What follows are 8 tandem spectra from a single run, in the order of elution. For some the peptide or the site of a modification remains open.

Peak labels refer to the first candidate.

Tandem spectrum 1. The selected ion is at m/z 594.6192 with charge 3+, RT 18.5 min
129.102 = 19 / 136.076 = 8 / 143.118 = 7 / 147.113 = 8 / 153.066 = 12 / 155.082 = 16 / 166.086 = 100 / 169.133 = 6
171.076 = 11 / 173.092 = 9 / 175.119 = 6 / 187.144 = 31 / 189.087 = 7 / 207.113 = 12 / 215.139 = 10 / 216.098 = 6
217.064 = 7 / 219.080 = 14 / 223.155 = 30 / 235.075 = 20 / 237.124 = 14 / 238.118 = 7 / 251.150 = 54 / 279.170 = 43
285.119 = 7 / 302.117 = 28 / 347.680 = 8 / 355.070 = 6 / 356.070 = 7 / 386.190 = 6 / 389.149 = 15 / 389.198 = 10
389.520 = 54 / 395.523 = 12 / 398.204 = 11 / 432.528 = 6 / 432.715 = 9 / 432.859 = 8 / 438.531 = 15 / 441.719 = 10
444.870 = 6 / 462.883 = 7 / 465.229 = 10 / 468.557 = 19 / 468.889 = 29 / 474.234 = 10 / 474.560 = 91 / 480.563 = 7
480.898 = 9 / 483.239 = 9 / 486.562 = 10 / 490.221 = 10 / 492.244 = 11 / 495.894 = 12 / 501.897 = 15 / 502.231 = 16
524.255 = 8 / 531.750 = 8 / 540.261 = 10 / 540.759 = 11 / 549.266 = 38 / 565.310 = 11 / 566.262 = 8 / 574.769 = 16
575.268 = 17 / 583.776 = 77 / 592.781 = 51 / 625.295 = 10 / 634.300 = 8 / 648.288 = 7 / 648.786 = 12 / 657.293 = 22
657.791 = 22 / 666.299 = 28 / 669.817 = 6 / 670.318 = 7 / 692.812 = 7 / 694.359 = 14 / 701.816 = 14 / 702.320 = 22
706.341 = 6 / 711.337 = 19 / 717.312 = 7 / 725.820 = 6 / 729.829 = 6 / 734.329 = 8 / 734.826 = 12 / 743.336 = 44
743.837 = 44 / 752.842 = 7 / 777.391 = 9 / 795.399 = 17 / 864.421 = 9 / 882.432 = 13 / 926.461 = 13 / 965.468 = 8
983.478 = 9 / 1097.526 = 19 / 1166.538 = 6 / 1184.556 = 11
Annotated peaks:
- y1, 166.086
- y2, 279.170
- b2, 251.150
- b5, 565.310
- b6, 694.359
- b6++, 347.680
- b7, 795.399
- b7++, 398.204
- b8, 882.432
- b8++, 441.719
- b9, 983.478
- b9++, 492.244
- b10, 1097.526
- b10++, 549.266
- b11, 1184.556
- b11++, 592.781
- b12++, 666.299
- b13++, 701.816
- b7-H2O, 777.391
- b7-H2O++, 389.198
- b8-H2O, 864.421
- b8-H2O++, 432.715
- b9-H2O, 965.468
- b9-H2O++, 483.239
- b10-H2O++, 540.261
- b11-H2O, 1166.538
- b11-H2O++, 583.776
- b12-H2O++, 657.293
- b12-NH3++, 657.791
- b13-H2O++, 692.812
- b14-H2O++, 743.336
- a2, 223.155
- internal-AT-H2O, 155.082
- internal-TS-H2O, 171.076
- internal-AT, 173.092
- internal-TI-CO, 187.144
- internal-TS, 189.087
- internal-TI, 215.139
- internal-TN, 216.098
- internal-SM[Oxidation]-H2O, 217.064
- internal-M[Oxidation]A, 219.080
- internal-SM[Oxidation], 235.075
- b10-H2O++ isotope, 540.759
- b13++ isotope, 702.320
- b14-H2O++ isotope, 743.837
Assignment: HLKGEETSTNSM[Oxidation]ATIF
Confidence in the match: confident, 99%
Calculated monoisotopic mass: 1780.8302 Da | Precursor error: +3.1 ppm | Share of listed intensity explained: 57%

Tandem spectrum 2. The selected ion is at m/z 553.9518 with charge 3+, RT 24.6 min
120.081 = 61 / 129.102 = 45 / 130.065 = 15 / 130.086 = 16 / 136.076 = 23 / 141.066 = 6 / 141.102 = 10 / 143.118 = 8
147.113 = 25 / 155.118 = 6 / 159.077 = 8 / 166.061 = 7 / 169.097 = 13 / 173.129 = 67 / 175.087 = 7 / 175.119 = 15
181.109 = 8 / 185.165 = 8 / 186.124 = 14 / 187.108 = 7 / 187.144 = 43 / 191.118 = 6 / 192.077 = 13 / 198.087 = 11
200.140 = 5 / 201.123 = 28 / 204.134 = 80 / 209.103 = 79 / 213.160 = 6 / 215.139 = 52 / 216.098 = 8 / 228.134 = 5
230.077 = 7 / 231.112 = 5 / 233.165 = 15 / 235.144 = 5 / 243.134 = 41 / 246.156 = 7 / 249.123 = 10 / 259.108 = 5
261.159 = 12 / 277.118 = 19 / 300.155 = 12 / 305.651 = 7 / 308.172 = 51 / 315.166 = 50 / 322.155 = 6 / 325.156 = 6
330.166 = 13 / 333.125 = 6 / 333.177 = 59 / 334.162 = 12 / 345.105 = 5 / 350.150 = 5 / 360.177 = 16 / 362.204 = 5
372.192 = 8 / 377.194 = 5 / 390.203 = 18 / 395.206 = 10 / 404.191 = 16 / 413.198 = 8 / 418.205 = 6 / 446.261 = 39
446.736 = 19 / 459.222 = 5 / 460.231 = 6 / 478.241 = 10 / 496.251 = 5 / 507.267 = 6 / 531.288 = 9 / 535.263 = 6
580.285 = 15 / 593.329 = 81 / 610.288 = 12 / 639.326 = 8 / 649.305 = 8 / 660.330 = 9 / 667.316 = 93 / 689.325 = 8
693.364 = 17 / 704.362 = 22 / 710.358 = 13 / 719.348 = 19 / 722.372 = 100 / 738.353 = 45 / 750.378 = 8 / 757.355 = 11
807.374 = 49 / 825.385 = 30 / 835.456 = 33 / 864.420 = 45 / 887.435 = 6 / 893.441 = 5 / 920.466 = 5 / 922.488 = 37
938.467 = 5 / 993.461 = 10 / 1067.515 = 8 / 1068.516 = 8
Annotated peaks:
- y1, 147.113
- y2, 204.134
- y3, 333.177
- y4, 446.261
- y5, 593.329
- y6, 722.372
- y7, 835.456
- y8, 922.488
- b2, 209.103
- b3, 308.172
- b4, 395.206
- b5, 496.251
- b7, 610.288
- b7++, 305.651
- b8, 667.316
- b8++, 334.162
- b9, 738.353
- b10, 825.385
- b10++, 413.198
- b11, 938.467
- b12, 1067.515
- y1-H2O, 129.102
- y1-NH3, 130.086
- y2-H2O, 186.124
- y2-NH3, 187.108
- y3-H2O, 315.166
- y6-H2O, 704.362
- b4-H2O, 377.194
- b5-H2O, 478.241
- b6-H2O, 535.263
- b8-H2O, 649.305
- b8-H2O++, 325.156
- b10-H2O, 807.374
- b10-H2O++, 404.191
- b11-H2O, 920.466
- a2, 181.109
- a9, 710.358
- internal-TG-H2O, 141.066
- internal-TG, 159.077
- internal-SL-CO, 173.129
- internal-TGG-H2O, 198.087
- internal-SL, 201.123
- internal-LE-CO, 215.139
- internal-TGG, 216.098
- internal-FL-CO, 233.165
- internal-LE, 243.134
- internal-EF-CO, 249.123
- internal-EF-H2O, 259.108
- internal-FL, 261.159
- internal-EF, 277.118
- internal-LEG, 300.155
- internal-SLE, 330.166
- internal-LEF-H2O, 372.192
- internal-LEF, 390.203
- F immonium, 120.081
- b12 isotope, 1068.516
Assignment: AHVSTGGGASLEFLEGK
Confidence in the match: confident, 99%
Calculated monoisotopic mass: 1658.8264 Da | Precursor error: +4.3 ppm | Share of listed intensity explained: 76%

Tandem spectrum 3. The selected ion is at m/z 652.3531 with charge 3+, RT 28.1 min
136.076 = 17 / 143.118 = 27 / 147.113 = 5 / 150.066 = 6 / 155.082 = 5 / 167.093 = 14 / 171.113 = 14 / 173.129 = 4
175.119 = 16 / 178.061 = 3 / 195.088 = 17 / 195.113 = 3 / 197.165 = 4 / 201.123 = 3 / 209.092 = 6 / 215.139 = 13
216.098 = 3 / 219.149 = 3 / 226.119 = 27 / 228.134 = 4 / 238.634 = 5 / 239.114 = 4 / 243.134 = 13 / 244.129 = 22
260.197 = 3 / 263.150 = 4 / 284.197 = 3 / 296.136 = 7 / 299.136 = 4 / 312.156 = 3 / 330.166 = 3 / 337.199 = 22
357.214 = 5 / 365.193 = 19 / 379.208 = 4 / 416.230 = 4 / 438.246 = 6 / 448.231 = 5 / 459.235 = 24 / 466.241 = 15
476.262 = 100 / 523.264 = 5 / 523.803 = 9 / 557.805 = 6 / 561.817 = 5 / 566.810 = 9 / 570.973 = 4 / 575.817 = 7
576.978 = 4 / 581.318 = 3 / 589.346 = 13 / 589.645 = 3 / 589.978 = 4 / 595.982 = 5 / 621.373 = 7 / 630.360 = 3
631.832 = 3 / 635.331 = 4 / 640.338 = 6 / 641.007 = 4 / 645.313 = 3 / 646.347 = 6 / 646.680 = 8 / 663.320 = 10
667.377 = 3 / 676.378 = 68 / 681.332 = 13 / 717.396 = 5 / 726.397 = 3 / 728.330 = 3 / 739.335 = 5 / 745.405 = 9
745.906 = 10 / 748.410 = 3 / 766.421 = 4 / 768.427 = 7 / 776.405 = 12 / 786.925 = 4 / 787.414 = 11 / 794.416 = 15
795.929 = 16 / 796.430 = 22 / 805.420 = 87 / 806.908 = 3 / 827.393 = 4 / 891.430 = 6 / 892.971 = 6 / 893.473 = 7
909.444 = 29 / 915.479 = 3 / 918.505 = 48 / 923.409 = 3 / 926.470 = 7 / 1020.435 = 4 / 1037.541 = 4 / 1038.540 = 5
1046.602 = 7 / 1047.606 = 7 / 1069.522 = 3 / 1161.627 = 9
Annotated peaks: -
Assignment: no peptide assigned

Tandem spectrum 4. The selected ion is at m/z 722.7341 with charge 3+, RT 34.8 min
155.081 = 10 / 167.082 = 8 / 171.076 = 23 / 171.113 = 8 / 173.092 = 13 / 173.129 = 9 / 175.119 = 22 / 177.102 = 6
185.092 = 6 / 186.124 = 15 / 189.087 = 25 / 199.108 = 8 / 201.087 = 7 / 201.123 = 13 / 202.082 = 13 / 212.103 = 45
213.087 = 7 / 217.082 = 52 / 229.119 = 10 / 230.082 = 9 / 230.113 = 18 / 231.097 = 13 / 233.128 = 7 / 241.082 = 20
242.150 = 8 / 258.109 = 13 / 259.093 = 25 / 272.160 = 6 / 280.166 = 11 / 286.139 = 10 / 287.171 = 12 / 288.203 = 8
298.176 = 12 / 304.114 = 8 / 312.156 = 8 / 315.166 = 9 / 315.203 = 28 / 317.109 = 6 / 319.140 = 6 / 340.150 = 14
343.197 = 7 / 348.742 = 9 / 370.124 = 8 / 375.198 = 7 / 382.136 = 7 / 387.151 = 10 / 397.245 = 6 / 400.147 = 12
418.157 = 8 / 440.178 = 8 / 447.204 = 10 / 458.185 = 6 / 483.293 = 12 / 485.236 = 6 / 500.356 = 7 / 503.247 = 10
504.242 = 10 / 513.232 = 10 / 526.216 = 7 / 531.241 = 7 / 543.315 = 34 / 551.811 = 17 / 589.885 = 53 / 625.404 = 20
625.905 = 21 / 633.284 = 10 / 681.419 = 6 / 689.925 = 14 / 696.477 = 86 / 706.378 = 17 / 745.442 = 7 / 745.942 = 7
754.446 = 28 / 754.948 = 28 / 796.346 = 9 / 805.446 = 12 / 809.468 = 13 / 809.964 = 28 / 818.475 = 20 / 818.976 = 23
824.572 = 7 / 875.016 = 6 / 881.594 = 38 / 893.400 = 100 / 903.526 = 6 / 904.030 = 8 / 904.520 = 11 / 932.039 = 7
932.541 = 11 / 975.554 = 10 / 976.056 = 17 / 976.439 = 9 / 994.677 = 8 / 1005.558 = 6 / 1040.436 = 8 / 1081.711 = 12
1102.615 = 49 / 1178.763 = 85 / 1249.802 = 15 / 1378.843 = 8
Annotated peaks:
- y1, 175.119
- y2, 288.203
- y4, 500.356
- y6, 696.477
- y6++, 348.742
- y7, 824.572
- y8, 881.594
- y9, 994.677
- y10, 1081.711
- y11, 1178.763
- y11++, 589.885
- y12, 1249.802
- y12++, 625.404
- y13, 1378.843
- y13++, 689.925
- y14++, 754.446
- y15++, 818.475
- y16++, 875.016
- y17++, 903.526
- y18++, 932.039
- y19++, 975.554
- b2, 217.082
- b3, 304.114
- b5, 418.157
- b6, 531.241
- y14-H2O++, 745.442
- y15-H2O++, 809.468
- y15-NH3++, 809.964
- b5-H2O, 400.147
- b6-H2O, 513.232
- a2, 189.087
- a6, 503.247
- internal-PS-H2O, 167.082
- internal-GL, 171.113
- internal-EA-CO, 173.092
- internal-SL-CO, 173.129
- internal-PS, 185.092
- internal-GK, 186.124
- internal-EA, 201.087
- internal-SL, 201.123
- internal-SGG, 202.082
- internal-QE-CO, 230.113
- internal-EE-CO, 231.097
- internal-EE-H2O, 241.082
- internal-LQ, 242.150
- internal-QE, 258.109
- internal-EE, 259.093
- internal-PSL-H2O, 280.166
- internal-PSL, 298.176
- internal-SGGL, 315.166
- internal-DSGG, 317.109
- internal-QEE, 387.151
- internal-QEEA, 458.185
- internal-PSLGK, 483.293
- y12++ isotope, 625.905
- y14-H2O++ isotope, 745.942
- y14++ isotope, 754.948
- y15++ isotope, 818.976
- y17++ isotope, 904.030
- y18++ isotope, 932.541
- y19++ isotope, 976.056
Assignment: TDSGGLQEEAPSLGKPVLVLR
Confidence in the match: confident, 99%
Calculated monoisotopic mass: 2165.1692 Da | Precursor error: +5.2 ppm | Share of listed intensity explained: 64%

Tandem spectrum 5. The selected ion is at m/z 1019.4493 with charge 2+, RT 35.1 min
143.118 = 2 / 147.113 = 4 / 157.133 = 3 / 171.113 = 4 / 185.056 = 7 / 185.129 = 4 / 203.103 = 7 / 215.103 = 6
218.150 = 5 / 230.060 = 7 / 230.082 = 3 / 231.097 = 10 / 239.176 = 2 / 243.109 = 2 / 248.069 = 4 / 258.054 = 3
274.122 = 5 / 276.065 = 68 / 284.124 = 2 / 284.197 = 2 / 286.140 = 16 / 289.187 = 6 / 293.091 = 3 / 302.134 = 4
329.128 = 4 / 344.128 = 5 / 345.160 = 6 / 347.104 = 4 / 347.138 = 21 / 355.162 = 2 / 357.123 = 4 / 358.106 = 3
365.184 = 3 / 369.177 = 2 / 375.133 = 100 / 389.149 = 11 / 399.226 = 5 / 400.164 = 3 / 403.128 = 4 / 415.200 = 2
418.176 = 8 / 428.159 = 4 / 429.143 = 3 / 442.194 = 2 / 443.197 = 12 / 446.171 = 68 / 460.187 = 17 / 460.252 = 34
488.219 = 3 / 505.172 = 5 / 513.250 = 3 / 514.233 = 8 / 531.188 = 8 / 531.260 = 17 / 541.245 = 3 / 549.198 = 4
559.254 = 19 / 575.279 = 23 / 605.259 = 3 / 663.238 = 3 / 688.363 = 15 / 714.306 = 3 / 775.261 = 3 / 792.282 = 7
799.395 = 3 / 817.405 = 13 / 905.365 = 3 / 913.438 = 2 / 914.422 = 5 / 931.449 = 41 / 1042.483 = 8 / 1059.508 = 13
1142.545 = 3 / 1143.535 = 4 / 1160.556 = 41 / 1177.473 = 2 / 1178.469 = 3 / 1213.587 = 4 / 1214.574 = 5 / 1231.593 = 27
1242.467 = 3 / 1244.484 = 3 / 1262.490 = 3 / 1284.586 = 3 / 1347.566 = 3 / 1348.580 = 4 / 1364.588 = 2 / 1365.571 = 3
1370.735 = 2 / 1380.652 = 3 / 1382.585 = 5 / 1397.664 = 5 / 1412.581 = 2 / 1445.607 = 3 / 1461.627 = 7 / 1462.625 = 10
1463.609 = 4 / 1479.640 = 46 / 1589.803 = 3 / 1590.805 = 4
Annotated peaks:
- y1, 147.113
- y2, 218.150
- y3, 289.187
- y5, 460.252
- y6, 575.279
- y7, 688.363
- y8, 817.405
- y9, 931.449
- y10, 1059.508
- y11, 1160.556
- y12, 1231.593
- y13, 1382.585
- y14, 1479.640
- b2, 276.065
- b3, 375.133
- b4, 446.171
- b5, 559.254
- b13, 1463.609
- y8-H2O, 799.395
- y9-H2O, 913.438
- y9-NH3, 914.422
- y10-NH3, 1042.483
- y11-H2O, 1142.545
- y11-NH3, 1143.535
- y12-H2O, 1213.587
- y12-NH3, 1214.574
- y13-NH3, 1365.571
- y14-H2O, 1461.627
- y14-NH3, 1462.625
- b2-H2O, 258.054
- b3-H2O, 357.123
- b4-H2O, 428.159
- b5-H2O, 541.245
- b13-H2O, 1445.607
- a2, 248.069
- a3, 347.138
- a4, 418.176
- a5, 531.260
- internal-VA-CO, 143.118
- internal-AL-CO, 157.133
- internal-VA, 171.113
- internal-AL, 185.129
- internal-DV, 215.103
- internal-QN, 243.109
- internal-VAL, 284.197
- internal-DVA, 286.140
- internal-DVAL, 399.226
- internal-PC[Trioxidation]ATQ, 549.198
- internal-PC[Trioxidation]ATQN, 663.238
Assignment: C[Carbamidomethyl]DVALPC[Trioxidation]ATQNELDGNAAK
Confidence in the match: probable, 90%
Calculated monoisotopic mass: 2036.8779 Da | Precursor error: +3.0 ppm | Share of listed intensity explained: 76%

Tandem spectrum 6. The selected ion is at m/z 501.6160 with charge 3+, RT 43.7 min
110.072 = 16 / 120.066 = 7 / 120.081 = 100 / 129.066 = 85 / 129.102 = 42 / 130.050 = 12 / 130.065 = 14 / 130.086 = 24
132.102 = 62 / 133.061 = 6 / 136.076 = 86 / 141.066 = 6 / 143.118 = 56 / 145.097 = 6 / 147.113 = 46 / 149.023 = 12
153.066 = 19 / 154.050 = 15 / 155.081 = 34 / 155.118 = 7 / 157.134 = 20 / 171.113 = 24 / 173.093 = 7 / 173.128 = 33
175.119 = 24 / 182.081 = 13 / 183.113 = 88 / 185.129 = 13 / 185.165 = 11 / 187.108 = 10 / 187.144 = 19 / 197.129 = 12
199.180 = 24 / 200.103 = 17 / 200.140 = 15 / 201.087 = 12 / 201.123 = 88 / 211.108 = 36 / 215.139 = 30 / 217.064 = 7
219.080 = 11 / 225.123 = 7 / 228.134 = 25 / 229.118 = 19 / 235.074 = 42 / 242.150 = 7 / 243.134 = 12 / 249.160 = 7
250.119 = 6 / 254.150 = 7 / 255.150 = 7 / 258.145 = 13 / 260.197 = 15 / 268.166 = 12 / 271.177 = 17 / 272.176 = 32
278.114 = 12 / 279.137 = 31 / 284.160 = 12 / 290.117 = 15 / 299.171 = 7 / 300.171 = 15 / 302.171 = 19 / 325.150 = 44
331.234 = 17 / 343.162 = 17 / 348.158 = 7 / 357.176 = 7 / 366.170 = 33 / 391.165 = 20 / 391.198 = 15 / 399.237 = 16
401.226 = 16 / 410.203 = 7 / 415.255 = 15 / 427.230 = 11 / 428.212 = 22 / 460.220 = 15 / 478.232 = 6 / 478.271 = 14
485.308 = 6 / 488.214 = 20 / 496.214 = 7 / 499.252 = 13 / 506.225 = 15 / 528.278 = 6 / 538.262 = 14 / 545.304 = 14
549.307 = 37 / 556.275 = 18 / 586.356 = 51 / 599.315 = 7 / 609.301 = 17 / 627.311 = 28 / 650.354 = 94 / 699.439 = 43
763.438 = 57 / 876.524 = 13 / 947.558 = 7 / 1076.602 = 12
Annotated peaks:
- y1, 147.113
- y2, 260.197
- y3, 331.234
- y4, 478.271
- y5, 549.307
- y6, 650.354
- y7, 763.438
- y8, 876.524
- y9, 947.558
- y10, 1076.602
- b2, 129.066
- b3, 200.103
- b6, 427.230
- b7, 556.275
- b8, 627.311
- y1-H2O, 129.102
- y1-NH3, 130.086
- y5-CH4SO, 485.308
- y6-CH4SO, 586.356
- y7-CH4SO, 699.439
- b7-H2O, 538.262
- b8-H2O, 609.301
- a6, 399.237
- a7, 528.278
- a8, 599.315
- internal-GGI, 228.134
- internal-AM[Oxidation]A, 290.117
- internal-AGGI, 299.171
- internal-GGIE, 357.176
- internal-TAM[Oxidation]A, 391.165
Assignment: GAAGGIEAIITAM[Oxidation]ALK
Confidence in the match: confident, 99%
Calculated monoisotopic mass: 1501.8174 Da | Precursor error: +5.8 ppm | Share of listed intensity explained: 34%

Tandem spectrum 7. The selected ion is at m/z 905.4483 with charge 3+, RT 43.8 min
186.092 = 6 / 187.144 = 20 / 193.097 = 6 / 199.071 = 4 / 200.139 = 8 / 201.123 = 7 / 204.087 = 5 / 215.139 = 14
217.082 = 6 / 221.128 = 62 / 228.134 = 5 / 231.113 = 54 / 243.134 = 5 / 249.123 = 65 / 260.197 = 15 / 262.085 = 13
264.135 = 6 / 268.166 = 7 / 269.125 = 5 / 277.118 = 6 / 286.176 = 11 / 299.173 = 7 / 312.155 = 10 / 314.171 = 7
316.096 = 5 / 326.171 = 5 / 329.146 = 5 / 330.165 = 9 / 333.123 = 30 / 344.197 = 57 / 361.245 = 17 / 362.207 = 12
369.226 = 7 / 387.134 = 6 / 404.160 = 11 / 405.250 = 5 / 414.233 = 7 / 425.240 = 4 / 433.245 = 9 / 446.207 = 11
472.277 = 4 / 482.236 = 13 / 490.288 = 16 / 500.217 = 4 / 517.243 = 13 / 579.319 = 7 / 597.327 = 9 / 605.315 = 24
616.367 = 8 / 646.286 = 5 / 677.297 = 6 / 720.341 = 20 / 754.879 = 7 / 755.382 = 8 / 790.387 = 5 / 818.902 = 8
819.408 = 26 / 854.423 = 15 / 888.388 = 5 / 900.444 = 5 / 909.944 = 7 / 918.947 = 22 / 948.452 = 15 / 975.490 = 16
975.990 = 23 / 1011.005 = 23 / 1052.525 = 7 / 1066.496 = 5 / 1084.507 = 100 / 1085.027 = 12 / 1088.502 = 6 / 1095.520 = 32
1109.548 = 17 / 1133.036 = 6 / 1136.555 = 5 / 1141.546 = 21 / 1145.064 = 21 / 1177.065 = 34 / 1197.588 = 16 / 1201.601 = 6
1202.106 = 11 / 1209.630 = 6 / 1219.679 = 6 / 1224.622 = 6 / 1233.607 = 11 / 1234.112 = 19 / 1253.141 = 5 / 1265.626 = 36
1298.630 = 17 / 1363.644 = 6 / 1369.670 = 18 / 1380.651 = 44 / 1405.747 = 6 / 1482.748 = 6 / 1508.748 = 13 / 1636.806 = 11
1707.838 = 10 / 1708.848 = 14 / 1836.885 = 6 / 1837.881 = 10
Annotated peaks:
- y2, 260.197
- y3, 361.245
- y4, 490.288
- y5, 605.315
- y6, 720.341
- y7, 819.408
- y8, 948.452
- y9, 1095.520
- y11, 1265.626
- y12, 1380.651
- y13, 1508.748
- y13++, 754.879
- y15, 1636.806
- y15++, 818.902
- y16, 1707.838
- y16++, 854.423
- y17, 1836.885
- y17++, 918.947
- y18++, 975.490
- y19++, 1011.005
- y21++, 1141.546
- y22++, 1177.065
- y23++, 1233.607
- b2, 249.123
- b3, 362.207
- b4, 433.245
- y4-H2O, 472.277
- y17-H2O++, 909.944
- y21-CH4SO++, 1109.548
- y21-NH3++, 1133.036
- y22-CH4SO++, 1145.064
- y23-CH4SO++, 1201.601
- b2-H2O, 231.113
- b3-H2O, 344.197
- b6-NH3, 677.297
- a2, 221.128
- a4, 405.250
- internal-TI-CO, 187.144
- internal-AK, 200.139
- internal-TI, 215.139
- internal-IE, 243.134
- internal-NM[Oxidation], 262.085
- internal-TIA-H2O, 268.166
- internal-FE, 277.118
- internal-TIA, 286.176
- internal-IAN, 299.173
- internal-AIE, 314.171
- internal-EAGA, 329.146
- internal-ANM[Oxidation], 333.123
- internal-ANM[Oxidation]A, 404.160
- internal-KN[Deamidated]GI, 414.233
- internal-IANM[Oxidation], 446.207
- y13++ isotope, 755.382
- y18++ isotope, 975.990
- y23-CH4SO++ isotope, 1202.106
- y23++ isotope, 1234.112
- y16 isotope, 1708.848
- y17 isotope, 1837.881
Assignment: FTIANM[Oxidation]AIEAGAKN[Deamidated]GIFEVDDETLK
Confidence in the match: confident, 99%
Calculated monoisotopic mass: 2713.3157 Da | Precursor error: +2.7 ppm | Share of listed intensity explained: 72%

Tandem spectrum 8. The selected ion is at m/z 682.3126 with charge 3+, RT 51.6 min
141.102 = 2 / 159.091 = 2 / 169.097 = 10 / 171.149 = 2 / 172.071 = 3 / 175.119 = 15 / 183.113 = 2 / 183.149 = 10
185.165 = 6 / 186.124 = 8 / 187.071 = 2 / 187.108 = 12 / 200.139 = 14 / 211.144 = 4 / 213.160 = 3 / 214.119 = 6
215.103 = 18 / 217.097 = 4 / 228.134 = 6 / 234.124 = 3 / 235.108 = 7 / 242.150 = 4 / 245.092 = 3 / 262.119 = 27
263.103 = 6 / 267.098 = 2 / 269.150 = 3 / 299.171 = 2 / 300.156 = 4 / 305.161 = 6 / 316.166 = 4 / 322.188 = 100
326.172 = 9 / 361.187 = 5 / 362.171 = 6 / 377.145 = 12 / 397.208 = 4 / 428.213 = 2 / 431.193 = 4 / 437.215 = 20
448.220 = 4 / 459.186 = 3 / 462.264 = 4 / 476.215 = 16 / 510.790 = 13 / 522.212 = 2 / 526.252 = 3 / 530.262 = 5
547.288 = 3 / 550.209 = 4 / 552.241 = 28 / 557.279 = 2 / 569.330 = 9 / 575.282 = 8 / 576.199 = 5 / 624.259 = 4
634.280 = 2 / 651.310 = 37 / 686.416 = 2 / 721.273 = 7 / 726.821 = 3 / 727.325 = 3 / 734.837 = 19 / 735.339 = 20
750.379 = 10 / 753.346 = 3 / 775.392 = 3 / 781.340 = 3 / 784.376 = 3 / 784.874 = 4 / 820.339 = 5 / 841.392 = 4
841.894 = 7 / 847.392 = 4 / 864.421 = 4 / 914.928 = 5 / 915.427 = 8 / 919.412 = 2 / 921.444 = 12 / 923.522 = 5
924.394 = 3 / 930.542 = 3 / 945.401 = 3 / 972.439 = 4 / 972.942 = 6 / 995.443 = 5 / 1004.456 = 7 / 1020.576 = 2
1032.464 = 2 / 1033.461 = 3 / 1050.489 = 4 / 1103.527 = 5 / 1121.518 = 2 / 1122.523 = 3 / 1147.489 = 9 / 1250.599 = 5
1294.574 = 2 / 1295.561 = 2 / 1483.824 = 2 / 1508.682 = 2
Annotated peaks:
- y1, 175.119
- y2, 322.188
- y3, 437.215
- y4, 552.241
- y5, 651.310
- y6, 750.379
- y7, 864.421
- y8, 921.444
- y9, 1050.489
- y10, 1121.518
- b2, 215.103
- b3, 362.171
- b4, 476.215
- b5, 575.282
- b9, 995.443
- y2-NH3, 305.161
- y5-NH3, 634.280
- y7-NH3, 847.392
- y9-NH3, 1033.461
- y13-H2O++, 726.821
- b4-NH3, 459.186
- a2, 187.108
- a4, 448.220
- a5, 547.288
- internal-GN, 172.071
- internal-PL-CO, 183.149
- internal-NV-CO, 186.124
- internal-EG, 187.071
- internal-PL, 211.144
- internal-NV, 214.119
- internal-FN-CO, 234.124
- internal-DF-CO, 235.108
- internal-FN, 262.119
- internal-DF, 263.103
- internal-FNV, 361.187
- internal-DFN, 377.145
- internal-NVVD, 428.213
- internal-PLD[Cation:Al]AE, 550.209
- y13-H2O++ isotope, 727.325
- y10 isotope, 1122.523
Assignment: VDFNVPLDAEGNVVDDFR with an aluminium ion in place of three protons (+23.958 Da); the site is not settled
Confidence in the match: probable, 90%

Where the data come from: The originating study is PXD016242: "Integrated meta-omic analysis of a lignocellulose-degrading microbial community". The peptides come from proteins digested with trypsin. For these measurements the instrument was Q Exactive and fragmentation was done by HCD.